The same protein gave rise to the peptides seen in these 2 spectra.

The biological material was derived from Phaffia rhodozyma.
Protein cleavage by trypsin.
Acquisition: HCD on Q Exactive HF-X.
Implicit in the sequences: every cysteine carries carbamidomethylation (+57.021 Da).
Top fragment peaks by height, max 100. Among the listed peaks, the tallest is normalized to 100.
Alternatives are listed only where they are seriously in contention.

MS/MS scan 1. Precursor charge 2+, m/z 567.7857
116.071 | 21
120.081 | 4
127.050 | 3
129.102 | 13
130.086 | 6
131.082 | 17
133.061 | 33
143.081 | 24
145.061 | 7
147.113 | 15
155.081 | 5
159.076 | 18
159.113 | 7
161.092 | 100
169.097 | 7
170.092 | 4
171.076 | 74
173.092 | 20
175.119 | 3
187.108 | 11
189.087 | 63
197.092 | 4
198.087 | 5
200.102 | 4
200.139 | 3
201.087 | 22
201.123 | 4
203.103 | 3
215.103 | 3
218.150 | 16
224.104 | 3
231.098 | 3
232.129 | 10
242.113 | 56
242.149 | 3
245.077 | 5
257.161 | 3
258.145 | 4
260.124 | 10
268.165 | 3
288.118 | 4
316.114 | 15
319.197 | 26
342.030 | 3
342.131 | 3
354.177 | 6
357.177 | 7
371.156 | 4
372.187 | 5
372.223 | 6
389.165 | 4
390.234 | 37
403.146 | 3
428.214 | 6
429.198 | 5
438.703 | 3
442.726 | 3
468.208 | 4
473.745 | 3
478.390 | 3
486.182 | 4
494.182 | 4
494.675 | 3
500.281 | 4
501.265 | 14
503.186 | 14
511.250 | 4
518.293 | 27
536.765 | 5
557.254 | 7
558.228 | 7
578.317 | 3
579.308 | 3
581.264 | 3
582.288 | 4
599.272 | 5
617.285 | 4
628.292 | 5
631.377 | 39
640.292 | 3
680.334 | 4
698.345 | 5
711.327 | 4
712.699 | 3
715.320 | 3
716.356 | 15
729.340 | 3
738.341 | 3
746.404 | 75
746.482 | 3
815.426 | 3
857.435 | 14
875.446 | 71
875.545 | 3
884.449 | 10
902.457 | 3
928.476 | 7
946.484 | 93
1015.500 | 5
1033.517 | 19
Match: TSAEDLQATAK [99%]
Explained peaks: 147.11 [y1], 218.15 [y2], 319.20 [y3], 390.23 [y4], 518.29 [y5], 631.38 [y6], 746.40 [y7], 875.45 [y8], 946.48 [y9], 473.75 [y9^2+], 1033.52 [y10], 189.09 [b2], 260.12 [b3], 389.17 [b4], 129.10 [y1-18], 130.09 [y1-17], 200.14 [y2-18], 201.12 [y2-17], 372.22 [y4-18], 500.28 [y5-18], 501.27 [y5-17], 857.44 [y8-18], 928.48 [y9-18], 1015.50 [y10-18], 171.08 [b2-18], 242.11 [b3-18], 371.16 [b4-18], 486.18 [b5-18], 599.27 [b6-18], 161.09 [a2], 232.13 [a3], 131.08 [int SA-28], 155.08 [int AT-18], 159.08 [int SA], 173.09 [int AT], 200.10 [int QA], 201.09 [int AE], 242.15 [int LQ], 245.08 [int ED], 288.12 [int SAE], 316.11 [int AED], 357.18 [int DLQ], 372.19 [int QATA], 403.15 [int SAED], 428.21 [int DLQA], 429.20 [int AEDL]

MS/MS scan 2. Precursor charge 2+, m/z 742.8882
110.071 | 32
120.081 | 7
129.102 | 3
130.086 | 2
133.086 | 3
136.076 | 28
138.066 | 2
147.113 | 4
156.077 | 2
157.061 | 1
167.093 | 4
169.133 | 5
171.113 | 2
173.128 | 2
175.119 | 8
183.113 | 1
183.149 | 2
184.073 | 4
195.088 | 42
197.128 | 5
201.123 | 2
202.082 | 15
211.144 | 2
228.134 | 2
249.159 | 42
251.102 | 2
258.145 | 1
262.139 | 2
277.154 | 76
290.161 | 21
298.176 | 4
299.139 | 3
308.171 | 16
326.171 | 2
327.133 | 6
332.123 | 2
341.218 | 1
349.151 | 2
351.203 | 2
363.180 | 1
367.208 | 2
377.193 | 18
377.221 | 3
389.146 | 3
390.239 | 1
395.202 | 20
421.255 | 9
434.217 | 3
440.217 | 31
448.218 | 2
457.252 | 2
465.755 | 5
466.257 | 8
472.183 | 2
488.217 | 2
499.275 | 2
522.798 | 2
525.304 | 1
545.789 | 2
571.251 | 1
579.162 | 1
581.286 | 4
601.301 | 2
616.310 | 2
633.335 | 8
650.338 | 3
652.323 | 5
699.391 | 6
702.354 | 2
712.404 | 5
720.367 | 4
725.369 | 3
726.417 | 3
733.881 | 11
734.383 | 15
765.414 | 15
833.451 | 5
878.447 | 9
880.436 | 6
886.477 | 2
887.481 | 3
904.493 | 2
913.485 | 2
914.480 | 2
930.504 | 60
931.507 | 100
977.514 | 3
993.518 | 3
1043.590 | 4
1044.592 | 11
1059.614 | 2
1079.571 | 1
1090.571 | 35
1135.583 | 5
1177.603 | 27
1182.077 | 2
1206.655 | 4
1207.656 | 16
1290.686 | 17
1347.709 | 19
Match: HGLSPLDIAFAMGR [99%]
Explained peaks: 175.12 [y1], 363.18 [y3], 434.22 [y4], 581.29 [y5], 652.32 [y6], 765.41 [y7], 880.44 [y8], 993.52 [y9], 1090.57 [y10], 545.79 [y10^2+], 1177.60 [y11], 1290.69 [y12], 1347.71 [y13], 195.09 [b2], 308.17 [b3], 395.20 [b4], 720.37 [b7], 833.45 [b8], 904.49 [b9], 290.16 [b3-18], 377.19 [b4-18], 702.35 [b7-18], 886.48 [b9-18], 167.09 [a2], 367.21 [a4], 733.88 [p-18^2+], 258.15 [int GLS], 298.18 [int LSP], 326.17 [int PLD], 110.07 [imm. H], 120.08 [imm. F]
Further peaks fit a co-eluting peptide: IYYLPVTPDFVR (2+), giving 277.15 [b2], 421.26 [y3], 440.22 [b3], 633.34 [y5], 734.38 [y6], 930.50 [y8], 1043.59 [y9], 1206.66 [y10]

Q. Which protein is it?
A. 5-methyltetrahydropteroyltriglutamate--homocysteine S-methyltransferase (A0A0F7SQW7).

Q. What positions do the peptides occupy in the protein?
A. TSAEDLQATAK (30-40), HGLSPLDIAFAMGR (86-99).

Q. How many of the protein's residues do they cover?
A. 25 of 772 residues; coverage 3%.